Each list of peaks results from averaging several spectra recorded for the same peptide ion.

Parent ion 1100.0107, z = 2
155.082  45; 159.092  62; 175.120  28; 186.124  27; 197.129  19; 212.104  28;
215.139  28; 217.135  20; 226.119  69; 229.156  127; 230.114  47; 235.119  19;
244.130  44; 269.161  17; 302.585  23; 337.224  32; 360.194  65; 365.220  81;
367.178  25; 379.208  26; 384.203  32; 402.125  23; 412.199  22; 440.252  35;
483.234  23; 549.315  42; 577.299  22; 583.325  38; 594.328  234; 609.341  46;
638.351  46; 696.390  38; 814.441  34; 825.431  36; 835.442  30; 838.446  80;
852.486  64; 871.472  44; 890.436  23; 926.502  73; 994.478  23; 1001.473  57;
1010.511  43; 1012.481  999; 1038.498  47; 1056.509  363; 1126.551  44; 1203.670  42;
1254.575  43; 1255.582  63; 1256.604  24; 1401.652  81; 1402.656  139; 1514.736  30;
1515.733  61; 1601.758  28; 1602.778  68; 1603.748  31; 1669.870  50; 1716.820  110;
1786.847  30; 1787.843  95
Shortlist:
  GPAWAN(+0.98)SLFEDNAEFGLGFR [75%]
  GPAWANSLFEDN(+0.98)AEFGLGFR [25%]
Same sequence; the site is what is uncertain.
Species: Escherichia coli
Ion assignments for the first candidate:
| m/z | ion |
|---|---|
| 175.120 | y1 +R |
| 379.208 | y3 +GF |
| 549.315 | y5 +GL |
| 696.390 | y6 +F |
| 825.431 | y7 +E |
| 1010.511 | y9 +NA |
| 1254.575 | y11 +ED |
| 1401.652 | y12 +F |
| 1514.736 | y13 +L |
| 1601.758 | y14 +S |
| 1716.820 | y15 +N(+0.98) |
| 1787.843 | y16 +A |
| 155.082 | b2 +GP |
| 226.119 | b3 +A |
| 412.199 | b4 +W |
| 483.234 | b5 +A |
| 384.203 | a4 |
| 159.092 | imm(W) |
| 1255.582 | y11 isotope |
| 1256.604 | y11 2nd isotope |
| 1402.656 | y12 isotope |

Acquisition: Sample origin: Escherichia coli. Tandem mass spectra were obtained by HCD.